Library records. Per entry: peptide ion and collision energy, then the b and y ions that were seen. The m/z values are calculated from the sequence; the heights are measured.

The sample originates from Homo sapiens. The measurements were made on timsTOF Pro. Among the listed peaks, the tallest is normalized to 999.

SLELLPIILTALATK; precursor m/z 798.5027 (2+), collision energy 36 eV
330.166(999) <b(3)>
443.250(215) <b(4)>
503.319(297) <y(5)>
556.334(475) <b(5)>
604.366(73) <y(6)>
717.451(189) <y(7)>
766.471(318) <b(7)>
830.535(163) <y(8)>
943.619(253) <y(9)>
1040.671(519) <y(10)>
1153.755(253) <y(11)>

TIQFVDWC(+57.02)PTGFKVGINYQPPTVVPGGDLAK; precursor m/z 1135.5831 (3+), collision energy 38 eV
490.266(178) <b(4)>
560.304(136) <y(6)>
575.827(999) <y(12)(2+)>
589.334(203) <b(5)>
657.357(437) <y(7)>
704.361(339) <b(6)>
756.425(182) <y(8)>
778.409(220) <y(15)(2+)>
834.951(671) <y(16)(2+)>
840.416(346) <b(14)(2+)>
890.441(150) <b(7)>
977.044(300) <y(19)(2+)>
1050.471(175) <b(8)>
1050.578(416) <y(20)(2+)>
1053.594(108) <y(11)>
1064.022(269) <b(18)(2+)>
1128.051(241) <b(19)(2+)>
1150.647(230) <y(12)>

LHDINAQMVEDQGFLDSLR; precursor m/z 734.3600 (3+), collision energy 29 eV
297.156(651) <b(5)(2+)>
332.674(594) <b(6)(2+)>
366.177(719) <b(3)>
375.235(719) <y(3)>
375.711(582) <y(6)(2+)>
396.704(748) <b(7)(2+)>
462.224(691) <b(8)(2+)>
468.251(896) <y(8)(2+)>
479.261(331) <b(4)>
490.262(719) <y(4)>
511.758(988) <b(9)(2+)>
576.279(462) <b(10)(2+)>
590.286(599) <y(10)(2+)>
593.304(799) <b(5)>
603.346(879) <y(5)>
633.793(811) <b(11)(2+)>
639.820(651) <y(11)(2+)>
664.341(445) <b(6)>
697.822(919) <b(12)(2+)>
705.340(674) <y(12)(2+)>
726.333(400) <b(13)(2+)>
750.414(651) <y(6)>
769.369(497) <y(13)(2+)>
792.400(999) <b(7)>
799.867(851) <b(14)(2+)>
807.436(965) <y(7)>
856.409(759) <b(15)(2+)>
913.923(519) <b(16)(2+)>
918.451(480) <y(16)(2+)>
923.440(360) <b(8)>
935.495(559) <y(8)>
1022.509(314) <b(9)>
1050.521(942) <y(9)>
1151.551(491) <b(10)>
1179.564(605) <y(10)>

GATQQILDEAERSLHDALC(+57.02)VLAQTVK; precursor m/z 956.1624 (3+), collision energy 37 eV
486.231(947) <b(5)>
758.477(618) <y(7)>
825.416(999) <b(15)(2+)>
920.491(103) <y(16)(2+)>
956.468(566) <b(9)>
1055.005(711) <b(19)(2+)>
1191.128(515) <y(21)(2+)>

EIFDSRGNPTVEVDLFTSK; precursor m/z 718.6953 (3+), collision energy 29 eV
243.134(589) <b(2)>
335.193(307) <y(3)>
390.202(498) <b(3)>
405.224(216) <y(7)(2+)>
460.217(501) <b(8)(2+)>
469.745(498) <y(8)(2+)>
482.261(257) <y(4)>
519.279(539) <y(9)(2+)>
559.267(526) <b(10)(2+)>
592.261(228) <b(5)>
595.345(361) <y(5)>
608.801(792) <b(11)(2+)>
618.330(481) <y(11)(2+)>
673.323(415) <b(12)(2+)>
710.372(999) <y(6)>
722.857(149) <b(13)(2+)>
781.912(373) <y(14)(2+)>
809.440(498) <y(7)>
825.428(315) <y(15)(2+)>
836.912(667) <b(15)(2+)>
882.942(286) <y(16)(2+)>
910.447(340) <b(16)(2+)>
919.427(286) <b(8)>
938.483(742) <y(8)>
956.476(551) <y(17)(2+)>
960.971(319) <b(17)(2+)>
1016.480(62) <b(9)>
1037.551(444) <y(9)>
1117.527(249) <b(10)>
1138.599(697) <y(10)>
1235.652(249) <y(11)>
1345.638(104) <b(12)>
1559.734(203) <b(14)>

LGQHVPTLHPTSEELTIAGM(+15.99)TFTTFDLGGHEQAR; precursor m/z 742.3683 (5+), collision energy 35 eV
436.230(202) <b(4)>
535.299(219) <b(5)>
615.797(416) <y(11)(2+)>
632.352(358) <b(6)>
634.841(941) <b(12)(2+)>
666.321(416) <y(12)(2+)>
739.855(456) <y(13)(2+)>
754.359(883) <y(7)>
763.884(560) <b(14)(2+)>
790.379(462) <y(14)(2+)>
820.426(352) <b(15)(2+)>
846.483(260) <b(8)>
867.443(410) <y(8)>
870.949(399) <b(16)(2+)>
892.407(999) <y(16)(2+)>
982.470(358) <y(9)>
983.542(497) <b(9)>
1065.038(531) <b(20)(2+)>
1230.586(872) <y(11)>

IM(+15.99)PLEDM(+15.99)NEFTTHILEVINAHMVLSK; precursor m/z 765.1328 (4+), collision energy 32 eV
261.127(784) <b(2)>
446.297(803) <y(4)>
471.264(710) <b(4)>
899.477(812) <y(8)>
903.501(999) <y(16)(2+)>
1012.561(504) <y(9)>

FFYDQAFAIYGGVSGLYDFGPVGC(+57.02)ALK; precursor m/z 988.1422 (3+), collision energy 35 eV
491.265(288) <y(4)>
744.407(999) <y(7)>
772.330(81) <b(6)>
801.429(819) <y(8)>
948.497(513) <y(9)>
990.436(486) <b(8)>
1103.520(468) <b(9)>

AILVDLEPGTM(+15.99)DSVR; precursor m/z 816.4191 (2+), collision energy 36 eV
274.187(11) <y(2)>
298.213(257) <b(3)>
361.219(30) <y(3)>
397.281(160) <b(4)>
476.246(29) <y(4)>
512.308(209) <b(5)>
623.282(25) <y(5)>
625.392(134) <b(6)>
724.329(26) <y(6)>
754.435(291) <b(7)>
781.351(42) <y(7)>
851.487(11) <b(8)>
878.404(999) <y(8)>
908.509(8) <b(9)>
1007.446(142) <y(9)>
1009.556(18) <b(10)>
1120.530(84) <y(10)>
1156.592(6) <b(11)>
1235.557(123) <y(11)>
1271.619(6) <b(12)>
1334.626(21) <y(12)>
1447.710(19) <y(13)>

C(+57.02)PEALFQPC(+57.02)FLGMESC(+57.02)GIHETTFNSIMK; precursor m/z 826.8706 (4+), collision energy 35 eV
258.091(153) <b(2)>
387.133(594) <b(3)>
458.170(500) <b(4)>
571.254(494) <b(5)>
718.323(999) <b(6)>
846.381(488) <b(7)>
877.398(65) <y(15)(2+)>